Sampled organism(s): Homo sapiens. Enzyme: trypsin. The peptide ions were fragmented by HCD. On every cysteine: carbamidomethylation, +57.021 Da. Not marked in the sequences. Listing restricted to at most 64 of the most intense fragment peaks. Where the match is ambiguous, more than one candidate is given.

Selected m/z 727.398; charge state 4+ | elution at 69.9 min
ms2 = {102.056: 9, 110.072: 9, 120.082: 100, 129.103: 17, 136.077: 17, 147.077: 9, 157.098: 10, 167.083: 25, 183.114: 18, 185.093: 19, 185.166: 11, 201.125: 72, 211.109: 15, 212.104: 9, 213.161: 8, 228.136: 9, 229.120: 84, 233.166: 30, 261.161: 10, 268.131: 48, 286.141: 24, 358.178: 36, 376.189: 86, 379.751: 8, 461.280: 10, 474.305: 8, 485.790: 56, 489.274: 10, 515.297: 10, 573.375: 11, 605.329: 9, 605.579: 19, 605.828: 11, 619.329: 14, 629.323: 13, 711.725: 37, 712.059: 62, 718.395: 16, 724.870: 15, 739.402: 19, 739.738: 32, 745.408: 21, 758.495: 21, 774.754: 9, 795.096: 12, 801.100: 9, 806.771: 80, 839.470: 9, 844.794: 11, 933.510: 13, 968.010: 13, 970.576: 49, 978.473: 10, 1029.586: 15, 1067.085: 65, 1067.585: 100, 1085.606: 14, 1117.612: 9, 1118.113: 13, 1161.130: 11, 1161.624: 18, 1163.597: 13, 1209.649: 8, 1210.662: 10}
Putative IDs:
* EVFLPSTPGLGMHVEVKDPDGKVVLSR (prob. 99%)
Molecular formula: C130H212N34O39S
Calculated monoisotopic mass: 2905.5372 Da
Source protein: Transmembrane emp24 domain-containing protein 4 (TMED4, Q7Z7H5)
Location: 66-92
Species: Homo sapiens
Order taken from the database: E1-V2, P8-L10, G11-M12, H13-K17, P19-D20, G21-K22, V24-R27
Fragment ions: y4 at 474.305 | y5 at 573.375 | y7 at 758.495 | y7 2+ at 379.751 | y9 at 970.576 | y9 2+ at 485.790 | y10 at 1085.606 | y15 2+ at 839.470 | y17 2+ at 933.510 | y20 2+ at 1067.085 | y20 3+ at 711.725 | y21 2+ at 1117.612 | y21 3+ at 745.408 | y22 2+ at 1161.130 | y23 2+ at 1209.649 | y23 3+ at 806.771 | b2 at 229.120 | b3 at 376.189 | b4 at 489.274 | y10-H2O at 1067.585 | b2-H2O at 211.109 | b3-H2O at 358.178 | a1 at 102.056 | a2 at 201.125 | a4 at 461.280 | internal-PS-CO at 157.098 | internal-PS-H2O at 167.083 | internal-PS at 185.093 | internal-VL-CO at 185.166 | internal-VL at 213.161 | internal-GLG at 228.136 | internal-FL-CO at 233.166 | internal-FL at 261.161 | internal-PST-H2O at 268.131 | internal-PST at 286.141 | immonium H at 110.072 | immonium F at 120.082 | y20 3+ isotope at 712.059 | y21 2+ isotope at 1118.113 | y22 2+ isotope at 1161.624